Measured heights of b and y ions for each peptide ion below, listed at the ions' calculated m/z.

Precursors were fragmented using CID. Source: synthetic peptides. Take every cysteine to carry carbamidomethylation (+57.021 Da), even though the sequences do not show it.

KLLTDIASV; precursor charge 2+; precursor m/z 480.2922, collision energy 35
205.118 624 y2
276.155 94 y3
355.270 125 b3
378.237 94 b7^2+
389.239 62 y4
421.753 999 b8^2+
456.318 343 b4
504.266 62 y5
571.345 62 b5
605.314 250 y6
684.429 219 b6
718.398 62 y7
755.466 874 b7
842.498 593 b8

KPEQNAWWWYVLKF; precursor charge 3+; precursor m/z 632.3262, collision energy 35
242.132 20 b4^2+
294.181 50 y2
355.198 10 b3
407.265 20 y3
428.242 20 y6^2+
483.256 30 b4
506.334 40 y4
520.751 30 b8^2+
521.281 40 y7^2+
597.299 30 b5
614.321 340 y8^2+
668.336 30 b6
669.397 170 y5
695.322 20 b10^2+
744.857 40 b11^2+
801.399 390 b12^2+
854.416 30 b7
855.476 150 y6
865.446 999 b13^2+
1040.495 20 b8
1041.556 60 y7

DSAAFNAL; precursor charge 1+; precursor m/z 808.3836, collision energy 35
345.140 60 b4
464.250 120 y4
492.209 210 b5
535.287 70 y5
606.325 280 y6
677.289 999 b7
693.357 20 y7

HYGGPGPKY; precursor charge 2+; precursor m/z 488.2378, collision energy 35
182.081 170 y1
256.616 40 b5^2+
285.127 50 b6^2+
301.130 699 b2
310.176 70 y2
333.653 80 b7^2+
358.151 40 b3
397.701 260 b8^2+
407.229 230 y3
415.172 150 b4
419.708 30 y8^2+
464.250 100 y4
512.225 50 b5
561.303 90 y5
569.247 999 b6
618.325 80 y6
666.299 150 b7
675.346 979 y7
794.394 210 b8
838.409 529 y8

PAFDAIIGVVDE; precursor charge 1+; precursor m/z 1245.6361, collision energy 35
431.193 250 b4
502.230 160 b5
615.314 380 b6
631.330 110 y6
728.398 589 b7
744.414 10 y7
785.419 380 b8
815.451 90 y8
884.488 999 b9
983.556 789 b10
1098.583 330 b11
1148.583 20 y11

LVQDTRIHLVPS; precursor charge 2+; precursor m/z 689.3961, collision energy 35
203.103 60 y2
302.171 30 y3
357.201 10 b6^2+
456.245 10 b4
482.272 140 b8^2+
538.814 470 b9^2+
552.314 30 y5
557.293 10 b5
583.320 50 y10^2+
588.348 999 b10^2+
632.854 70 y11^2+
636.875 170 b11^2+
713.394 10 b6
821.499 10 y7
826.478 50 b7
922.547 20 y8
963.537 60 b8
1037.574 10 y9
1076.621 90 b9
1175.690 470 b10

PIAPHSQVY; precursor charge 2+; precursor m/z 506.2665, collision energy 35
182.081 80 y1
211.144 130 b2
281.150 70 y2
282.181 100 b3
366.195 340 b7^2+
409.208 10 y3
415.730 999 b8^2+
496.240 30 y4
516.293 80 b5
603.325 20 b6
633.299 40 y5
730.352 150 y6
731.383 170 b7
801.389 340 y7
830.452 160 b8
914.473 30 y8

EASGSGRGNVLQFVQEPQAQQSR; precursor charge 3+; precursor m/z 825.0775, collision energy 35
262.151 40 y2
390.210 90 y3
407.712 240 y7^2+
408.683 20 b9^2+
472.233 30 y8^2+
514.760 30 b11^2+
518.268 130 y4
536.263 90 y9^2+
578.789 150 b12^2+
585.797 60 y10^2+
589.305 130 y5
645.295 40 b7
652.323 390 b13^2+
659.331 100 y11^2+
702.317 539 b8
717.364 60 y6
723.360 90 y12^2+
765.887 529 b15^2+
779.902 70 y13^2+
814.417 999 y7
816.359 180 b9
878.934 40 b17^2+
915.428 100 b10
942.964 30 b18^2+
943.459 569 y8
978.482 160 b19^2+
993.019 20 y17^2+
1028.512 100 b11
1042.511 140 b20^2+
1071.518 480 y9
1093.557 30 y20^2+
1106.541 140 b21^2+
1137.073 40 y21^2+
1150.057 20 b22^2+
1156.571 140 b12
1170.586 80 y10
1172.591 40 y22^2+
1303.639 50 b13
1317.655 50 y11
1402.707 90 b14
1445.713 10 y12
1530.766 20 b15
1659.808 70 b16

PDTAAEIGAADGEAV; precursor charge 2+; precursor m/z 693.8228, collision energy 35
213.087 20 b2
314.135 50 b3
318.166 10 y3
375.187 40 y4
385.172 60 b4
456.209 260 b5
490.214 240 y5
561.251 579 y6
585.251 999 b6
632.289 120 y7
698.336 60 b7
755.357 100 b8
802.394 819 y9
826.394 639 b9
897.431 360 b10
931.437 300 y10
1002.474 70 y11
1012.458 100 b11
1069.480 20 b12
1073.511 20 y12
1198.522 170 b13
1269.559 70 b14

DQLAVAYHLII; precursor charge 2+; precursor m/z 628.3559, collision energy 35
244.093 30 b2
357.177 30 b3
428.214 40 b4
449.725 30 b8^2+
495.329 30 y4
506.267 170 b9^2+
506.813 50 y9^2+
527.282 80 b5
562.809 999 b10^2+
598.320 40 b6
658.392 30 y5
729.429 80 y6
761.383 30 b7
828.498 60 y7
898.442 50 b8
899.535 60 y8
1011.526 320 b9
1012.619 170 y9
1124.610 90 b10

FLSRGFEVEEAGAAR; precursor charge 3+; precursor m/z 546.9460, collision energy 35
175.119 46 y1
187.611 23 y4^2+
223.130 23 y5^2+
246.156 115 y2
261.160 264 b2
287.651 34 y6^2+
317.193 126 y3
348.192 23 b3
352.172 69 y7^2+
354.695 46 b6^2+
374.215 999 y4
401.706 103 y8^2+
419.216 138 b7^2+
445.252 379 y5
466.228 46 y9^2+
468.751 264 b8^2+
504.293 69 b4
533.272 574 b9^2+
539.762 34 y10^2+
561.314 666 b5
568.273 23 y11^2+
574.294 425 y6
597.793 666 b10^2+
633.312 976 b11^2+
646.323 103 y12^2+
661.822 161 b12^2+
689.839 632 y13^2+
697.341 92 b13^2+
703.337 482 y7
708.383 57 b6
732.859 69 b14^2+
746.381 57 y14^2+
802.405 57 y8
837.425 126 b7
936.494 126 b8
1065.536 57 b9

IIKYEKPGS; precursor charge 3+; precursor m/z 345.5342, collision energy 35
227.175 20 b2
388.219 20 y4
404.714 250 y7^2+
461.256 999 y8^2+
517.262 10 y5
680.325 80 y6

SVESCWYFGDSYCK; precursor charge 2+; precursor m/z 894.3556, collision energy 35
307.143 70 y2
316.150 40 b3
403.182 30 b4
470.207 90 y3
557.239 250 y4
563.213 70 b5
613.253 20 y9^2+
672.266 140 y5
693.268 50 y10^2+
729.287 779 y6
736.784 140 y11^2+
749.292 120 b6
801.305 579 y12^2+
850.840 30 y13^2+
876.356 999 y7
912.356 110 b7
1039.419 749 y8
1059.424 210 b8
1116.446 50 b9
1225.498 490 y9
1231.472 170 b10
1318.505 60 b11
1385.529 170 y10
1472.561 260 y11
1481.568 40 b12
1601.604 80 y12
1641.599 80 b13

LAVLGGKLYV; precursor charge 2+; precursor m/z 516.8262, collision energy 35
185.128 160 b2
281.150 160 y2
284.197 440 b3
394.234 50 y3
397.281 460 b4
424.766 250 y8^2+
454.302 180 b5
458.287 390 b9^2+
460.284 70 y9^2+
522.329 10 y4
579.350 250 y5
636.372 999 y6
639.419 40 b7
749.456 470 y7
752.503 260 b8
848.524 230 y8
915.566 420 b9
919.561 20 y9